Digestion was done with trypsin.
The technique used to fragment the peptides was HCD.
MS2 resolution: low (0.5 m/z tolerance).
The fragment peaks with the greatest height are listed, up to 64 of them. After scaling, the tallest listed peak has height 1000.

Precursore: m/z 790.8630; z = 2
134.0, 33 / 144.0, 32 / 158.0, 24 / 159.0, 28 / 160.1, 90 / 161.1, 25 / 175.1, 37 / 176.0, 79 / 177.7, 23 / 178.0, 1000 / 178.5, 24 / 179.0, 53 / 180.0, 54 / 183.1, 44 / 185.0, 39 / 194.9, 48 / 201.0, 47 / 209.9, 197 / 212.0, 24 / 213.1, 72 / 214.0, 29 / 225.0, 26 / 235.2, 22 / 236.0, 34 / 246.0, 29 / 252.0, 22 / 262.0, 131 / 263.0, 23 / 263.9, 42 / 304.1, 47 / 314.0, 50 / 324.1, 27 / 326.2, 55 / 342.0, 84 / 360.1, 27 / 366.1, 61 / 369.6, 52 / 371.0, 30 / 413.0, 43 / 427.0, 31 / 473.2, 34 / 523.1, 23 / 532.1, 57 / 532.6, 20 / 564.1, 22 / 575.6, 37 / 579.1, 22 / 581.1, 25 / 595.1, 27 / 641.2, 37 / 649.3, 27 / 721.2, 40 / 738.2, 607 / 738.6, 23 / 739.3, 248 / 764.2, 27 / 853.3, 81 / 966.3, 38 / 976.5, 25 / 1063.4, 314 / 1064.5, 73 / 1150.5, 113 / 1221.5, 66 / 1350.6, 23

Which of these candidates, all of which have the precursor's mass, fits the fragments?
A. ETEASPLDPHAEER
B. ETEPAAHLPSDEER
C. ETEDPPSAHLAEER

A

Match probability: 99%
Ions assigned:
- 175.1: y1
- 304.1: y2
- 641.2: y5
- 738.2: y6
- 853.3: y7
- 966.3: y8
- 1063.4: y9
- 1150.5: y10
- 1221.5: y11
- 1350.6: y12
- 360.1: b3
- 158.0: y1-17
- 721.2: y6-17
- 213.1: b2-18
- 342.0: b3-18
- 413.0: b4-18
- 1064.5: y9 isotope